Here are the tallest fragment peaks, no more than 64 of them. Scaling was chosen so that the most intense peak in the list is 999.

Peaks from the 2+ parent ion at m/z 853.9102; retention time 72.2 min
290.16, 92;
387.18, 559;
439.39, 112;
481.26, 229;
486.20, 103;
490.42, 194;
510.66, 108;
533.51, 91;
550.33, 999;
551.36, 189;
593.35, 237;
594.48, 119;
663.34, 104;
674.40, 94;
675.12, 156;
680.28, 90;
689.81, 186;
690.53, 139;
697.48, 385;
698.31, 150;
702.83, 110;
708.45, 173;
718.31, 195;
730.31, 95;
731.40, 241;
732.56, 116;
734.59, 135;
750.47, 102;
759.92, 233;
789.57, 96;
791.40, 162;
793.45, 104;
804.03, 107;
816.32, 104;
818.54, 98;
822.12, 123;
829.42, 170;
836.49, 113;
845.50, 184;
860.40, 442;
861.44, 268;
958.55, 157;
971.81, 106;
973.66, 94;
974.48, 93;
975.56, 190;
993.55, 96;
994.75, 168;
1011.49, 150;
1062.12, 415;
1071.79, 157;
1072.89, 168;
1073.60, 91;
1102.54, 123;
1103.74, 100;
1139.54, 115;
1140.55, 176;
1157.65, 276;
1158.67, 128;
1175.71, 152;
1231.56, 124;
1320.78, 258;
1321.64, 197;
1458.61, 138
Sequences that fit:
1. TFDLQELYFYPDR, confident
Modifications: none; Calculated monoisotopic mass: 1705.7988 Da; Precursor error: +4.1 ppm; Matched intensity: 46%; Source protein: Metal-binding protein (H641_08420, U1EUR6); Location: 93-105; Organism: Cutibacterium granulosum; Precursor neutral mass: 1705.806 Da; Residues whose order the peaks leave open: T1-F2, D3-Q5, D12-R13
Fragment annotation: 290.16 y2, 387.18 y3, 550.33 y4, 551.36 y4 isotope, 680.28 y5-NH3, 697.48 y5, 698.31 y5 isotope, 734.59 b6, 829.42 b7-H2O, 860.40 y6, 861.44 y6 isotope, 973.66 y7, 993.55 b8-NH3, 1102.54 y8, 1103.74 y8 isotope, 1139.54 b9-H2O, 1140.55 b9-NH3, 1157.65 b9, 1158.67 b9 isotope, 1320.78 b10, 1321.64 b10 isotope, 1458.61 y11

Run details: Species of origin: Cutibacterium granulosum DSM 20700. Proteins were proteolysed with trypsin. Acquisition: CID on Orbitrap Fusion Lumos. Fragment masses are of low resolution, good to about 0.5 m/z.